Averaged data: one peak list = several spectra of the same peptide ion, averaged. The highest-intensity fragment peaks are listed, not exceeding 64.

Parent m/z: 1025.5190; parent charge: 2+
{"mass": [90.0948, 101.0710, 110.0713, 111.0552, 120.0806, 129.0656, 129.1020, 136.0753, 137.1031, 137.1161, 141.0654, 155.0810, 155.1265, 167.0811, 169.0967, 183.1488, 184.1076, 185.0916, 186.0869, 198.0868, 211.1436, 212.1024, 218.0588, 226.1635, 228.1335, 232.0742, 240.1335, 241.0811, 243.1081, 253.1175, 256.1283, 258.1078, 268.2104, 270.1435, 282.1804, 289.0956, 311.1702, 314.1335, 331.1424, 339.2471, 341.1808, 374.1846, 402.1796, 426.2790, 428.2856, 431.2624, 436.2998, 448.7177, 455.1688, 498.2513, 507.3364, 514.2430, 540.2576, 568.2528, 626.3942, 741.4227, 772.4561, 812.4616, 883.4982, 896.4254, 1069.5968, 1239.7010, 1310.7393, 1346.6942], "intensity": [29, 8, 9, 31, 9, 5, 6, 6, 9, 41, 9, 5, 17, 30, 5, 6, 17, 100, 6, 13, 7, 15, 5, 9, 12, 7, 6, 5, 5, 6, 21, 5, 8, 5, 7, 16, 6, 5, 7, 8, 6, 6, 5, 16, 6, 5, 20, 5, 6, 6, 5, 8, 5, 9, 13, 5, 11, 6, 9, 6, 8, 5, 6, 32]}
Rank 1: (cam)-T(cam)M(cam)ACGIAGLSVAADSLSAIK
Match probability: 0.40
Alternatives: T(cam)M(cam)ACGIAGLSVAAD(cam)SLSAIK, 0.10; (cam)-T(cam)MACGIAGLSVAAD(cam)SLSAIK, 0.10; another sequence or form, 0.40
Annotated peaks, assuming the first: 129.10 -> y1-H2O

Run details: Species sampled: Escherichia coli. Fragmentation = HCD.